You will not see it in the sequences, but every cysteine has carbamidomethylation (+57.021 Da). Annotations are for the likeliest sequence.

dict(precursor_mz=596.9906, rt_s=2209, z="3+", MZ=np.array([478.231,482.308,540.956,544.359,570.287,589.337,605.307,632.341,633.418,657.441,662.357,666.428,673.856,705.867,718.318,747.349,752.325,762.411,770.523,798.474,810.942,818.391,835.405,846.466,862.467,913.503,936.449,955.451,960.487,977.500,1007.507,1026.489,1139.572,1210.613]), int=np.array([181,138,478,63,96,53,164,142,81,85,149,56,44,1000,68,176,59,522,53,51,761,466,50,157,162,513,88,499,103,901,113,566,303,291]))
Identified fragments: {"747.349": "y7", "818.391": "y8", "955.451": "y9", "478.231": "y9²⁺", "1026.489": "y10", "1139.572": "y11", "570.287": "y11²⁺", "1210.613": "y12", "662.357": "y13²⁺", "705.867": "y14²⁺", "762.411": "y15²⁺", "810.942": "y16²⁺", "846.466": "y17²⁺"}
Peptide call: PAPLSLALAHADIDEAGK 99%
Mods: none
Molecular formula: C79H129N21O26
Matched intensity: 60%
Specificity: one end was not made by the enzyme
Residues whose order the peaks leave open: D12-K18

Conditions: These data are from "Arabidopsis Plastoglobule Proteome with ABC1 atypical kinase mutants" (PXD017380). Origin (species): Arabidopsis thaliana. Peptides were produced with trypsin as the protease. Acquired on Q Exactive.